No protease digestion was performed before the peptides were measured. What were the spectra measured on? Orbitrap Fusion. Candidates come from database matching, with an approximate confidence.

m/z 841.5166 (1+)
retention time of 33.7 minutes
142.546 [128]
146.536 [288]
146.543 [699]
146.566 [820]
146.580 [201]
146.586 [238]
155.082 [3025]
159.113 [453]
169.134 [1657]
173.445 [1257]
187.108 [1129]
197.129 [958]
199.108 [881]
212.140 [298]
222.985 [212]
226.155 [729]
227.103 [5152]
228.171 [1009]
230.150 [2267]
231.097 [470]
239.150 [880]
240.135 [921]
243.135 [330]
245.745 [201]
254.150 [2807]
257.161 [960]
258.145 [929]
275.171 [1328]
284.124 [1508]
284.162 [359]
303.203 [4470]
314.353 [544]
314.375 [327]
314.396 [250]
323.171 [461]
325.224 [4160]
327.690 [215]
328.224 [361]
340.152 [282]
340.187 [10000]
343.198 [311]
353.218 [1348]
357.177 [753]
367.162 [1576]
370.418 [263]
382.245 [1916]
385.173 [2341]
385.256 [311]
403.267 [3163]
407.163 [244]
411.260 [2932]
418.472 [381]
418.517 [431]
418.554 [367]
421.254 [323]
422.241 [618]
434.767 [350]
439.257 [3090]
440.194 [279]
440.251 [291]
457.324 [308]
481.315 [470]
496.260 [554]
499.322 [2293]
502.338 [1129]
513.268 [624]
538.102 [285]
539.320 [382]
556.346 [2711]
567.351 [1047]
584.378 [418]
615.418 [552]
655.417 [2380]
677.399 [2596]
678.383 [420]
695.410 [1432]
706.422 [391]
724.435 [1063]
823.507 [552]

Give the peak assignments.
{"y3": 303.203, "y6": 556.346, "y7": 655.417, "y5": 499.322, "b2": 187.108, "b8": 724.435, "b5-H2O": 422.241, "parent-H2O": 823.507, "a2": 159.113, "b8-H2O": 706.422, "b6": 539.320, "b4": 343.198, "b5": 440.251}

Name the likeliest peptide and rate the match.
SVVGPVKGV
Estimated confidence: 98%
Probably co-isolated: PELVKQK, 1+, precursor 841.51. Ions: b2 227.103, y2 275.171, b3 340.187, y3 403.267, b4 439.257, y4 502.338, b5 567.351, y5 615.418, b6 695.410